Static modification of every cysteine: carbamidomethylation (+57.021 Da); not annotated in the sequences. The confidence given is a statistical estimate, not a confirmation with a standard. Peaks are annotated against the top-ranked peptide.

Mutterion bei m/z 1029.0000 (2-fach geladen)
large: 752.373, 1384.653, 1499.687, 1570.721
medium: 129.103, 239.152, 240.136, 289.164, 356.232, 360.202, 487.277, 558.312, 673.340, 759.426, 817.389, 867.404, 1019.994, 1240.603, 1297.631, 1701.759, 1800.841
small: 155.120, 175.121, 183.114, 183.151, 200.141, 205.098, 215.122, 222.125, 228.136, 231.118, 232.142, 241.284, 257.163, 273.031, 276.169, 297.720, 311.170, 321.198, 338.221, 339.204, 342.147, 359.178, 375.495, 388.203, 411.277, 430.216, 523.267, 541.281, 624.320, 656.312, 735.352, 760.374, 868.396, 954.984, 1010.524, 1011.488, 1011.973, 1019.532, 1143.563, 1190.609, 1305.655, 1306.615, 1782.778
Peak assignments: y1 +R = 175.121, y2 +G = 232.142, y3 +G = 289.164, y4 +A = 360.202, y5 +Y = 523.267, y6 +T = 624.320, y7 +Q = 752.373, y8 +D = 867.404, y10 +IY = 1143.563, y11 +P = 1240.603, y12 +G = 1297.631, y13 +S = 1384.653, y14 +D = 1499.687, y15 +A = 1570.721, y16 +M = 1701.759, y17 +V = 1800.841, b2 +KQ = 257.163, b3 +V = 356.232, b4 +M = 487.277, b5 +A = 558.312, b6 +D = 673.340, b7 +S = 760.374, b8 +G = 817.389, b11 +PIY = 1190.609, y7-NH3 = 735.352, b2-H2O = 239.152, b2-NH3 = 240.136, b3-H2O = 338.221, b3-NH3 = 339.204, b5-NH3 = 541.281, b6-NH3 = 656.312, parent-H2O^2+ = 1019.994, internal-QV-CO = 200.141, internal-QV = 228.136, internal-VM = 231.118, internal-QVM = 359.178, internal-QVMA = 430.216
Plausible peptides:
- KQVMADSGPIYDQTYAGGR	99%
Mods: none
Elemental formula: C88H137N25O30S
Explained intensity: 83%
Bond coverage: 16 of 18
Protein: Thrombospondin-2 (THBS2, P35442)
Residues: 1131-1149
Protein's organism: Homo sapiens

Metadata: Species of origin: Homo sapiens. The experiment used HCD for fragmentation.